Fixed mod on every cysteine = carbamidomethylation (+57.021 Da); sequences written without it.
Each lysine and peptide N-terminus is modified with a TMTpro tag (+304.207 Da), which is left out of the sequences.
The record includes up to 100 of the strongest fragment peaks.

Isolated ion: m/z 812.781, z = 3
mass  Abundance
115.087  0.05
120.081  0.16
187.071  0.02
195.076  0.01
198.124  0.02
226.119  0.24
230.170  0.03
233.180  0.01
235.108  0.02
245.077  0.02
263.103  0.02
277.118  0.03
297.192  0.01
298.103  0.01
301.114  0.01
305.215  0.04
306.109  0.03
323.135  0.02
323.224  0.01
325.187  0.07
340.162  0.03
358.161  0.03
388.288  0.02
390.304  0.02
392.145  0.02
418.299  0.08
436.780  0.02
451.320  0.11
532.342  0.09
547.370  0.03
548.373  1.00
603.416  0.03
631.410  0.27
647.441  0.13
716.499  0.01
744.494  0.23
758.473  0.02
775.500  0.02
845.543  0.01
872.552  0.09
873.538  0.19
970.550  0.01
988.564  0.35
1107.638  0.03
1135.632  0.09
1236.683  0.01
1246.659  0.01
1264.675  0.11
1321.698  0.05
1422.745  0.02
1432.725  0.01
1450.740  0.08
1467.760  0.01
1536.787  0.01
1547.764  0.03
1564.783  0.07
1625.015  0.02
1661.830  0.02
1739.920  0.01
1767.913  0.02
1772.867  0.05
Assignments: 451.32 (y1), 548.37 (y2), 647.44 (y3), 775.50 (y4), 872.55 (y5), 436.78 (y5(2+)), 418.30 (b1), 532.34 (b2), 631.41 (b3), 744.49 (b4), 873.54 (b5), 988.56 (b6), 1135.63 (b7), 1264.68 (b8), 1321.70 (b9), 1450.74 (b10), 1564.78 (b11), 1661.83 (b12), 758.47 (y4-NH3), 970.55 (b6-H2O), 1246.66 (b8-H2O), 1432.73 (b10-H2O), 1547.76 (b11-NH3), 1772.87 (b13-NH3), 390.30 (a1), 603.42 (a3), 716.50 (a4), 845.54 (a5), 1107.64 (a7), 1236.68 (a8), 1422.75 (a10), 1536.79 (a11), 187.07 (int EG), 198.12 (int PQ-CO), 226.12 (int PQ), 235.11 (int DF-CO), 245.08 (int ED), 263.10 (int DF), 277.12 (int FE), 301.11 (int GEN), 325.19 (int PQV), 340.16 (int NPQ), 358.16 (int LED), 392.15 (int EDF), 120.08 (immonium F), 305.22 (cleaved tag)
Leading candidate: INVLEDFEGENPQVPK
Probability correct: 99%
Molecular formula: C97[13C]14H176N22[15N]4O34 | Matched intensity: 93% | Bond coverage: 15 of 15 | Taxon: Rattus norvegicus | Neutral mass: 2435.321 Da | Stretches of unproven order: none

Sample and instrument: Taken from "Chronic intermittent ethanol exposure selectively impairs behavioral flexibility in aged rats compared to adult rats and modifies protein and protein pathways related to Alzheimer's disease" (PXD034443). Sample origin: Rattus norvegicus. Recorded for this sample: material: hippocampus; time: young adult (8 weeks old at start); tmt mix: ethanol gavage and water gavage rats; fraction: 22. Cleaved with trypsin. Spectra from Q Exactive HF.